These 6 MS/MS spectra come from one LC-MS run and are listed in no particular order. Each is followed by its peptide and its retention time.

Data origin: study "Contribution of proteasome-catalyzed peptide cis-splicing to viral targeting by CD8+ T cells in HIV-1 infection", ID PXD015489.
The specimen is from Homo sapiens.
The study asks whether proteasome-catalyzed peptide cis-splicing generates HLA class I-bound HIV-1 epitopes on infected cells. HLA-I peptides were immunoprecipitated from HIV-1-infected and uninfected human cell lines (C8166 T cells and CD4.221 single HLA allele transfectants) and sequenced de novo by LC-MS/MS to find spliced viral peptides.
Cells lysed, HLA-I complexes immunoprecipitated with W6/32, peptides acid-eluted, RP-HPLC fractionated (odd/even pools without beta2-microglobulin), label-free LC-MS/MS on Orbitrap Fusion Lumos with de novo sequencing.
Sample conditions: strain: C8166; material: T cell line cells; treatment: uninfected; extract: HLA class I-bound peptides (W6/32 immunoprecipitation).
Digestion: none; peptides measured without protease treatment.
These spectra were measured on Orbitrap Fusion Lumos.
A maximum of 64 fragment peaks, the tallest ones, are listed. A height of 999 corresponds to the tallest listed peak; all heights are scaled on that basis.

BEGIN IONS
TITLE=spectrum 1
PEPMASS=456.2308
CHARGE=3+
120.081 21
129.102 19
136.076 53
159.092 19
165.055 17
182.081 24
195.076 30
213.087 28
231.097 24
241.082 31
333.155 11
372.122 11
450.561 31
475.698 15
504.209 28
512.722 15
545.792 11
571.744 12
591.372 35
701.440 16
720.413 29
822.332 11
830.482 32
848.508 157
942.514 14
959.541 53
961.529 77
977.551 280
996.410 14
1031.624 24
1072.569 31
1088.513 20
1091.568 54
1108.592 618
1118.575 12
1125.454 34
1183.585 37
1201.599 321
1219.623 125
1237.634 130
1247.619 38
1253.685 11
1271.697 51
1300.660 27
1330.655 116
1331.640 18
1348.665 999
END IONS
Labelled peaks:
1108.59: y8
1201.60: b9
977.55: y7
848.51: y6
1237.63: y9
1219.62: y9-H2O
1091.57: y8-NH3
959.54: y7-H2O
1183.59: b9-H2O
591.37: y4
241.08: b2-H2O
720.41: y5
231.10: a2
120.08: F immonium
1088.51: b8
545.79: y8-H2O^2
372.12: b3-H2O
Peptide: EEMEKERRLF
Certainty: 99%
Recorded at 30.7 min

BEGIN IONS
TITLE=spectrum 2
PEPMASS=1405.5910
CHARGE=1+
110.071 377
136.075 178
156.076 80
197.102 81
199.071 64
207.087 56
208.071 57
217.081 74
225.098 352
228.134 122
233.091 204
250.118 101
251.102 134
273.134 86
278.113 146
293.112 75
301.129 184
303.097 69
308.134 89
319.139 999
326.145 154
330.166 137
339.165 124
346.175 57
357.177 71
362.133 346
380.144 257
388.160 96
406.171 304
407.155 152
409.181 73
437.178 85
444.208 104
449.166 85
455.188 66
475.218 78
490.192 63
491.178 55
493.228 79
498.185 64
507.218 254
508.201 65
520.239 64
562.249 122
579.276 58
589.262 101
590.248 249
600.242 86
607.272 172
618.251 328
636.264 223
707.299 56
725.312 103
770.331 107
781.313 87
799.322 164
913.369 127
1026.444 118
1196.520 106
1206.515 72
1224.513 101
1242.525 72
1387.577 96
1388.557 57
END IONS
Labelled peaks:
319.14: y2
110.07: H immonium
225.10: int(SH)
618.25: y5-H2O
406.17: y3
380.14: b3
507.22: y4
590.25: b5-NH3
636.26: y5
301.13: y2-H2O
136.08: Y immonium
607.27: b5
799.32: y6
326.15: int(TSH)
407.16: int(NYE)
278.11: int(NY)
330.17: int(SEL)
251.10: b2
913.37: y7
339.17: int(ELN-H2O)
228.13: int(LN)
1026.44: y8
770.33: b6
1196.52: a10
444.21: int(SELN)
1224.51: b10
250.12: int(NY-CO)
589.26: b5-H2O
1387.58: parent-H2O
388.16: y3-H2O
308.13: int(TSH-H2O)
781.31: y6-H2O
197.10: int(SH-CO)
493.23: b4
293.11: int(YE)
217.08: int(SE)
1242.53: y10
357.18: int(ELN)
455.19: int(ETSH)
508.20: int(NYET)
199.07: int(SE-H2O)
520.24: int(ELNY)
579.28: a5
1388.56: parent-NH3
207.09: int(SH-H2O)
Peptide: YSELNYETSHY
Certainty: 99%
Recorded at 40.8 min

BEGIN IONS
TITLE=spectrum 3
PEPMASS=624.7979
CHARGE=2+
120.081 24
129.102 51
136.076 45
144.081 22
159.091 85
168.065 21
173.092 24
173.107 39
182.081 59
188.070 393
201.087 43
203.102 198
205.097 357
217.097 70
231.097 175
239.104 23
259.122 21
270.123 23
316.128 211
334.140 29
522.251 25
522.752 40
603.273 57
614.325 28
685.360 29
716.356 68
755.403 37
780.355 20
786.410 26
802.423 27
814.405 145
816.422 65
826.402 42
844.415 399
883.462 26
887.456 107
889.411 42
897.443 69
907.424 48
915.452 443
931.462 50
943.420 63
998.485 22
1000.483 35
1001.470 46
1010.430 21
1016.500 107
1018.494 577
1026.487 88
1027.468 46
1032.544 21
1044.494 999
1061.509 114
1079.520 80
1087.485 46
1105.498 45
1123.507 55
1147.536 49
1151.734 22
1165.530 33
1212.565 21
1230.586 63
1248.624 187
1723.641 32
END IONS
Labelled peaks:
1044.49: b9
1018.49: y8
915.45: b8
844.42: b7
205.10: y1
316.13: y2-H2O
203.10: a2
231.10: b2
1016.50: a9
887.46: a8
1026.49: b9-H2O
159.09: W immonium
897.44: b8-H2O
716.36: b6
816.42: a7
603.27: b5
931.46: y7
1147.54: y9
1027.47: b9-NH3
1001.47: y8-NH3
201.09: int(AE)
826.40: b7-H2O
522.75: b9^2
1000.48: y8-H2O
334.14: y2
802.42: y6
173.09: int(AE-CO)
Peptide: TESERLQAEW
Certainty: 99%
Recorded at 42.5 min

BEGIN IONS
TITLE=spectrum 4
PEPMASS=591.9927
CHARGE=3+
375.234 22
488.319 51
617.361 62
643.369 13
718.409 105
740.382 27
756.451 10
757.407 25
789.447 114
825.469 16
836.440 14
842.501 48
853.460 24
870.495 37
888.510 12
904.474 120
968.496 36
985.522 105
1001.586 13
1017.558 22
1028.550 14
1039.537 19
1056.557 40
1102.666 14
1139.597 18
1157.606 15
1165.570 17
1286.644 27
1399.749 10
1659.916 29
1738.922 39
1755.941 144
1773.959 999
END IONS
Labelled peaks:
1773.96: parent
904.47: y8
789.45: y7
718.41: y6
985.52: b8
617.36: y5
488.32: y4
842.50: a7
1056.56: b9
870.50: b7
968.50: b8-NH3
1659.92: y14
740.38: b6-NH3
1286.64: b11
757.41: b6
853.46: b7-NH3
1017.56: y9
375.23: y3
1039.54: b9-NH3
1139.60: b10-H2O
1157.61: b10
643.37: b5
756.45: int(PRKFNL)
Peptide: NPRKFNLDATELSIR
Certainty: 99%
Recorded at 43.8 min

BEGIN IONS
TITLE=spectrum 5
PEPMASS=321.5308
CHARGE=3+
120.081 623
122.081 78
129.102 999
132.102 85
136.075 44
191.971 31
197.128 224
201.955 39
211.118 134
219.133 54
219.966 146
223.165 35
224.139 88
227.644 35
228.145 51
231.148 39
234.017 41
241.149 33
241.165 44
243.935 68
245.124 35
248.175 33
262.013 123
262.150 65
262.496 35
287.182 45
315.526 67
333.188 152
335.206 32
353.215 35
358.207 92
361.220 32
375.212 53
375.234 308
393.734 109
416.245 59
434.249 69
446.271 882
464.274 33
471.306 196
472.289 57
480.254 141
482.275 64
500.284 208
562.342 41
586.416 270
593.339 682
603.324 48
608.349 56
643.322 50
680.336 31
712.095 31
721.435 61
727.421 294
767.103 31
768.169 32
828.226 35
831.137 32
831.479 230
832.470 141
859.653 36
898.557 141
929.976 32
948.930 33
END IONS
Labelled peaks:
446.27: y4
593.34: y5
120.08: F immonium
375.23: y3
727.42: b6-NH3
831.48: b7
500.28: b4-NH3
358.21: y3-NH3
224.14: b2-H2O
132.10: y1
315.53: parent-H2O^3
721.44: y6
416.25: b7^2
219.13: y2
375.21: int(FAR)
228.15: int(AR)
353.22: b3-NH3
241.15: y6^3
361.22: y6^2
Peptide: QLKFARSL
Certainty: 99%
Recorded at 34.3 min

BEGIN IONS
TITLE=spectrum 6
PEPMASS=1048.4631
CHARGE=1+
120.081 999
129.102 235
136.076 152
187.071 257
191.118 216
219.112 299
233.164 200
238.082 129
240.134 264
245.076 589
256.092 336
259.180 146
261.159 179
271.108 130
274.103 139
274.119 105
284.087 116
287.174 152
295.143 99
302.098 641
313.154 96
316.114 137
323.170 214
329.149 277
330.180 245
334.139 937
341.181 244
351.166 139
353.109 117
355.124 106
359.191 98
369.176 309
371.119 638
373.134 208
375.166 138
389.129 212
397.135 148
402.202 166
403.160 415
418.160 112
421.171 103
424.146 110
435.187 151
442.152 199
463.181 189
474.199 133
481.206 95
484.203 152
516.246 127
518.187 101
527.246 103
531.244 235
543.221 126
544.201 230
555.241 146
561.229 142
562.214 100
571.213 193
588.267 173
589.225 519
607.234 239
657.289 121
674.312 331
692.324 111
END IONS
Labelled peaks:
120.08: F immonium
334.14: b3
302.10: int(DEG)
589.23: b6-H2O
256.09: int(EGS-H2O)
219.11: b2
329.15: y2
607.23: b6
191.12: a2
389.13: int(DEGS)
373.13: int(ADEG)
463.18: b4
136.08: Y immonium
435.19: a4
274.10: int(EGS)
316.11: int(ADE)
284.09: int(DEG-H2O)
Peptide: FADEGSIFY
Certainty: 99%
Recorded at 72.3 min